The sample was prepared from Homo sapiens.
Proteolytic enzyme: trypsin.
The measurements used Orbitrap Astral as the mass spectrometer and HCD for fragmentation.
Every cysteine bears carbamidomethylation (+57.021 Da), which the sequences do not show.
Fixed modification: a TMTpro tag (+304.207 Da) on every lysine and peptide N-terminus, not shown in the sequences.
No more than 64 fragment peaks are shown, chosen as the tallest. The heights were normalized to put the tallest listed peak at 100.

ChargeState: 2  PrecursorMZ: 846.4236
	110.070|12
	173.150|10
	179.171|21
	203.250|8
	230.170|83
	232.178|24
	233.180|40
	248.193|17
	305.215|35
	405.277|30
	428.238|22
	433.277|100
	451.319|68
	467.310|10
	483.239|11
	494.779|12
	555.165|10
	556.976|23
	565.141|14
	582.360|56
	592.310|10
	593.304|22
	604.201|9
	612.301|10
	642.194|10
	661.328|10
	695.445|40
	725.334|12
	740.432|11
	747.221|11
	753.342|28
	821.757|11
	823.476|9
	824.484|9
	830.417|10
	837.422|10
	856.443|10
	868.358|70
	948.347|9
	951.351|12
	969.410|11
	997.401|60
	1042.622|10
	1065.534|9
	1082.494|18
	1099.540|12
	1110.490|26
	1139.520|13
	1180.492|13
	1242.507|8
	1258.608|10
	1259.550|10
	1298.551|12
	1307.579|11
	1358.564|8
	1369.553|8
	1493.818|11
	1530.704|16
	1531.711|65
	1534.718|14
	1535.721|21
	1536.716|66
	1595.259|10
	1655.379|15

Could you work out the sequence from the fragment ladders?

Precursor m/z 846.4236, charge 2+, neutral mass 1690.833 Da.

Take water plus a proton (19.018) as the start and read the y series from the C-terminus:
y1 451.319: +432.301 = K(+304.21)
y2 582.360: +131.041 = M
y3 695.445: +113.085 = L/I
y4 824.484: +129.039 = E
y6 1099.540: +275.056 = a gap that could be C(+57.02) + D
How far from the last y ion to MH+? 592.30 = a gap that could be C(+57.02) + Q, after taking off the terminal +304.21

Starting from a proton (1.007), the b series reads from the N-terminus:
b1 433.277: +432.270 = Q with the terminal +304.21
b2 593.304: +160.027 = C(+57.02)
b3 753.342: +160.038 = C(+57.02)
b4 868.358: +115.016 = D
b5 997.401: +129.043 = E
b6 1110.490: +113.089 = L/I
Remaining mass between the last b ion and MH+ - H2O: 563.34 = a gap that could be K(+304.21) + M

Match = QCCDEIMK, mass (calc.) = 1690.834 Da. The ladders do not distinguish L from I.

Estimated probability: 0.99
Ions assigned: 451.32 = y(1); 582.36 = y(2); 695.45 = y(3); 824.48 = y(4); 1099.54 = y(6); 433.28 = b(1); 593.30 = b(2); 753.34 = b(3); 868.36 = b(4); 997.40 = b(5); 1110.49 = b(6); 405.28 = a(1); 725.33 = a(3); 969.41 = a(5); 1082.49 = a(6); 837.42 = prec-H2O++; 565.14 = internal CCDE; 305.22 = intact tag